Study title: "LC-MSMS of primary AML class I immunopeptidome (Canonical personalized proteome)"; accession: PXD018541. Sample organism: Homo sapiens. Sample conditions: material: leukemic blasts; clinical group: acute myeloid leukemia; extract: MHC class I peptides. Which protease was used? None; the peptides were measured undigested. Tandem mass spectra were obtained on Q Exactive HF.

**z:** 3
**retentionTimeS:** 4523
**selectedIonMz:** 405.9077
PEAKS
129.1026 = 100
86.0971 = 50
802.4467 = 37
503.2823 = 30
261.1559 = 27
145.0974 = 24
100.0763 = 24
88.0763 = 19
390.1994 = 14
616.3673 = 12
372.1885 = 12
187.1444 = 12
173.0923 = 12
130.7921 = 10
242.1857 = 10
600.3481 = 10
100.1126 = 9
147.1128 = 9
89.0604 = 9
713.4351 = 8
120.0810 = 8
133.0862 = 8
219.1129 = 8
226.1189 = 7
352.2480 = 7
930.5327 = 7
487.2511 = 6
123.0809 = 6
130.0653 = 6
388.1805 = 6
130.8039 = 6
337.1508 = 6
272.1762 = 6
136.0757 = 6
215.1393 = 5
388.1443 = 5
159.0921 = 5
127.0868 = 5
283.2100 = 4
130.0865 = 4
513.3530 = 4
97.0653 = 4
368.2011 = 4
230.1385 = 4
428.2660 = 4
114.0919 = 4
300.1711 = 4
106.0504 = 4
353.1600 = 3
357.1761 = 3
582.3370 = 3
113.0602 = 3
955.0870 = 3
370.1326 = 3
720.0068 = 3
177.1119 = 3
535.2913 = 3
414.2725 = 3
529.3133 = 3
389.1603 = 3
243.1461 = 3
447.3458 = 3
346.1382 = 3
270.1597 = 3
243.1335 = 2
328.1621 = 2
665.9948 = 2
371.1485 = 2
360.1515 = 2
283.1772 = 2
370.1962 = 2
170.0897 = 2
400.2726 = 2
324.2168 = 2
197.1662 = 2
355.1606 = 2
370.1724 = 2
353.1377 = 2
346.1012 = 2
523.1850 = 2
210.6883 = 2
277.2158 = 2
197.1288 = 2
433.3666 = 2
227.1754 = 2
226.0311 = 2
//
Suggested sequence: ATLKWILENK
Estimated confidence: 99%
Elemental formula: C57H94N14O15
Error: -0.9 ppm
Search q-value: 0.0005
Measured neutral mass: 1214.701 Da
Stretches of unproven order: A1-T2
Fragment annotation: 86.10 L/I immonium, 129.10 y1-18, 130.09 y1-17, 145.10 a2, 147.11 y1, 159.09 W immonium, 173.09 b2, 243.15 y2-18, 261.16 y2, 300.17 y5-17^2, 357.18 internal LEN, 372.19 y3-18, 390.20 y3, 414.27 b4, 428.27 internal LKW, 503.28 y4, 529.31 internal TLKW, 582.34 b5-18, 600.35 b5, 616.37 y5, 713.44 b6, 802.45 y6, 930.53 y7